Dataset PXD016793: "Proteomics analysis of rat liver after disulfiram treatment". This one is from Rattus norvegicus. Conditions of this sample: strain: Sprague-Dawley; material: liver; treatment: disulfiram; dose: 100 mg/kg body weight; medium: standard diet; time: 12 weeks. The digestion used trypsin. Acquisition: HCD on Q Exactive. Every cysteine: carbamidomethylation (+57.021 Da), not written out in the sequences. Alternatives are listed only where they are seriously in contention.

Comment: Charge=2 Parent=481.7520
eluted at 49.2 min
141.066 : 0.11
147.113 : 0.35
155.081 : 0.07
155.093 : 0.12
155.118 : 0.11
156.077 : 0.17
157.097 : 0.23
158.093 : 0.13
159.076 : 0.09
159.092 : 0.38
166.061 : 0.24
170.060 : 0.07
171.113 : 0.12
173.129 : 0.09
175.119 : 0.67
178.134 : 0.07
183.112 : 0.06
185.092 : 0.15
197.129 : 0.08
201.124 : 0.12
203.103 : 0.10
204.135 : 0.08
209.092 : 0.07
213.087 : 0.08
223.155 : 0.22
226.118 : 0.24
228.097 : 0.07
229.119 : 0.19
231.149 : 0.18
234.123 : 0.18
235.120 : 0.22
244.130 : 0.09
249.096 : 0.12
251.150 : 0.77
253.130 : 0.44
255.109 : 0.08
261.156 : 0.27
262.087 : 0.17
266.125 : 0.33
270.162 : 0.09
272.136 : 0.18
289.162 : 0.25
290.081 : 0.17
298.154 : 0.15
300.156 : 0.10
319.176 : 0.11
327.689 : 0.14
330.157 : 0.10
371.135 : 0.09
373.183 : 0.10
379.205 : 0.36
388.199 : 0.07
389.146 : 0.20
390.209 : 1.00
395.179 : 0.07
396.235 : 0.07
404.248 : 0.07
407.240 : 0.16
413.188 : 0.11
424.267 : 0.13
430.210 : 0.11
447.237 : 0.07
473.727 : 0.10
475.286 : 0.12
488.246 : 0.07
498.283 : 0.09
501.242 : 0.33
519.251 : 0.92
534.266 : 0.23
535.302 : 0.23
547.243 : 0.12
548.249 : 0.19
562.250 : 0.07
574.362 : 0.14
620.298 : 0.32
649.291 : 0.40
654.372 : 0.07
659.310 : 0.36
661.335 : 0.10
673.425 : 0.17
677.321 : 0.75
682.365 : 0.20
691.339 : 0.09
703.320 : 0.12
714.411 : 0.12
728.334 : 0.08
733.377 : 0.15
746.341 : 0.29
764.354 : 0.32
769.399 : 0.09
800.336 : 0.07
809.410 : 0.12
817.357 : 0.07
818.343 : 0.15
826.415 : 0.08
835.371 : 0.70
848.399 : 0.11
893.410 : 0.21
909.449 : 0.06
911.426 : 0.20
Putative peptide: CEVVAGSLK [90%]
Modified residues: only the fixed ones; Calculated monoisotopic mass: 961.4903 Da; Error: -0.9 ppm; Residues whose order the peaks leave open: C1-E2, G6-S7
Fragment assignments: 147.113 y1, 262.087 a2, 290.081 b2, 371.135 b3-H2O, 389.146 b3, 404.248 y4, 475.286 y5, 574.362 y6, 673.425 y7, 703.320 b7
Further peaks fit a co-eluting peptide: GVLHQFSGTETNR [z=3] - 157.097 b2, 175.119 y1, 289.162 y2, 390.209 y3, 407.240 b4, 519.251 y4, 535.302 b5, 620.298 y5, 677.321 y6, 682.365 b6, 764.354 y7, 769.399 b7, 826.415 b8, 911.426 y8